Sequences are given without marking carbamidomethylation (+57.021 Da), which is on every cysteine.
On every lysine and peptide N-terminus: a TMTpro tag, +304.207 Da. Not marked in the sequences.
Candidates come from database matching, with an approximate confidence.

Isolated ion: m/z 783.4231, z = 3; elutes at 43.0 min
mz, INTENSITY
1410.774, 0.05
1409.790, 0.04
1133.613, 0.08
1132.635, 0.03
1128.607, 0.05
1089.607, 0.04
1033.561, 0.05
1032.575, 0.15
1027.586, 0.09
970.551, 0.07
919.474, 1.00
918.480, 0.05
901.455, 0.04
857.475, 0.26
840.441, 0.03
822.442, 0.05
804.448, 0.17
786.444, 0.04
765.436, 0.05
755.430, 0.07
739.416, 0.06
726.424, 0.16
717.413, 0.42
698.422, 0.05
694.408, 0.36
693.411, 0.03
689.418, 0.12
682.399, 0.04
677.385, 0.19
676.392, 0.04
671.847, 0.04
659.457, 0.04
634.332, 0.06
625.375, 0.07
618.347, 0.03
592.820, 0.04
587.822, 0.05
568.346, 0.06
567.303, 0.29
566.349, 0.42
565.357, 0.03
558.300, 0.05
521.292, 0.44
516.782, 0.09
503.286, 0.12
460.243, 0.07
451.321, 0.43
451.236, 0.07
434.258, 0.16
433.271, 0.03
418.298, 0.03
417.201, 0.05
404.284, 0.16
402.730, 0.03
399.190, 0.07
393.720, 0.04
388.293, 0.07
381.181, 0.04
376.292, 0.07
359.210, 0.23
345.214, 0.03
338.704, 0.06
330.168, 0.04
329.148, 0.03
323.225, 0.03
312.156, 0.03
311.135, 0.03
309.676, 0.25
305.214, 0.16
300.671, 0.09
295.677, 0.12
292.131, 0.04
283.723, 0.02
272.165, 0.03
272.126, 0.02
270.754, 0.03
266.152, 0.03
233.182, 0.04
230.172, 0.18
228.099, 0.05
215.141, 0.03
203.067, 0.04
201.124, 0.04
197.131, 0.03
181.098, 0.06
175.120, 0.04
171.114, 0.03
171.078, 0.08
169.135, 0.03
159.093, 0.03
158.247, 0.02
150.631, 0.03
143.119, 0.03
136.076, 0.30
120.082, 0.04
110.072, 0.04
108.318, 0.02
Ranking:
  ESPVSDLTSTGLYQDK	almost certain
Modifications: only the fixed ones; Molecular formula: C90[13C]14H168N20[15N]4O36; Precursor error: +3.0 ppm; Bonds covered: 13 of 15; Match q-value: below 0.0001; From protein: Microtubule-associated protein 1B (Map1b, P14873)
Ion assignments: 136.08 imm. Y, 143.12 int. GL-CO, 169.14 int. PV-CO, 171.11 int. GL, 197.13 int. PV, 203.07 int. SD, 215.14 int. LT, 292.13 int. YQ, 305.21 whole tag, 312.16 int. DLT-H2O, 330.17 int. DLT, 338.70 y3-H2O++, 399.19 int. PVSD, 417.20 int. SDLT, 434.26 b1, 451.32 y1, 503.29 b2-H2O, 521.29 b2, 566.35 y2, 618.35 b3, 676.39 y3-H2O, 677.39 y3-NH3, 689.42 a4, 694.41 y3, 717.41 b4, 786.44 b5-H2O, 804.45 b5, 840.44 y4-NH3, 857.48 y4, 901.46 b6-H2O, 919.47 b6, 970.55 y5, 1027.59 y6, 1133.61 b8

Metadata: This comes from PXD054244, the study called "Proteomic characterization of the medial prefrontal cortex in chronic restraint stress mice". Material from Mus musculus was analysed. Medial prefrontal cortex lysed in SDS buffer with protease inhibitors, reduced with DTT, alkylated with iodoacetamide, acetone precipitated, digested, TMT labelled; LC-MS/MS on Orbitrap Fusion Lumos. Recorded for this sample: material: medial prefrontal cortex. enzyme=trypsin. Instrument = Orbitrap Fusion Lumos.